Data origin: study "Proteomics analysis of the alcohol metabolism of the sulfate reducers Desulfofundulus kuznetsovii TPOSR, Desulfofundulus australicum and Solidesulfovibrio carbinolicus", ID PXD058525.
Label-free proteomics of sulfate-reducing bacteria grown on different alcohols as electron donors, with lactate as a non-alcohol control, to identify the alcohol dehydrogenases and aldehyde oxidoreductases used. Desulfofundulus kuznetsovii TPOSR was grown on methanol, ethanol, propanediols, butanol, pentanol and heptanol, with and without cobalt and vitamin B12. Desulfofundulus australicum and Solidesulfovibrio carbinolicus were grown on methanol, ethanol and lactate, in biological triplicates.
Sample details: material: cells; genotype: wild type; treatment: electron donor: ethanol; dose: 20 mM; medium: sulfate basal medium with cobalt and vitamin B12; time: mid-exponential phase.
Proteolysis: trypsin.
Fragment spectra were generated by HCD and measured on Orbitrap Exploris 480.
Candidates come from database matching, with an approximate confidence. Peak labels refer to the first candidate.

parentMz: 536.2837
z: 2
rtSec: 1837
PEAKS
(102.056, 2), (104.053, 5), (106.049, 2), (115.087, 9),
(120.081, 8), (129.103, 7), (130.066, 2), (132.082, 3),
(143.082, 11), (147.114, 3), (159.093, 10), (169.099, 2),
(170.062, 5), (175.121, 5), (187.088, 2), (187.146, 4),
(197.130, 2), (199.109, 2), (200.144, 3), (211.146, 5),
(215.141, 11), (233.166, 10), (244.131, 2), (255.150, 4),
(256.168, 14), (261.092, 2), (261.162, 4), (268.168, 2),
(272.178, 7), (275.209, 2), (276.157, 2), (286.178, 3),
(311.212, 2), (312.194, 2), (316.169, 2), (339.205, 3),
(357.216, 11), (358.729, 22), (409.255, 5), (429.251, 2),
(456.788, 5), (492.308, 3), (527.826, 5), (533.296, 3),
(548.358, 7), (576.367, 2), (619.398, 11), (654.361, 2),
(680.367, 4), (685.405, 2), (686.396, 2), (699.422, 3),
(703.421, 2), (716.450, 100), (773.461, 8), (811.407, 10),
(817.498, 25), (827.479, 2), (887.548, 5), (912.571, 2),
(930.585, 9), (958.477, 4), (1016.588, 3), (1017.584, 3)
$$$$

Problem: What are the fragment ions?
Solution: 147.114: y1, 276.157: y2, 533.296: y5, 680.367: y6, 811.407: y7, 958.477: y8, 261.162: b2, 129.103: y1-H2O, 357.216: y3-H2O, 233.166: a2, 102.056: immonium E, 104.053: immonium M, 120.081: immonium F

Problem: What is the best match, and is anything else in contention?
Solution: IFMFTGVEK
Confidence in the match: 0.99
Probable second peptide in the scan: AALTPAFIIR (2+), giving 143.082: b2, 175.121: y1, 256.168: b3, 548.358: y4, 619.398: y5, 716.450: y6, 817.498: y7, 930.585: y8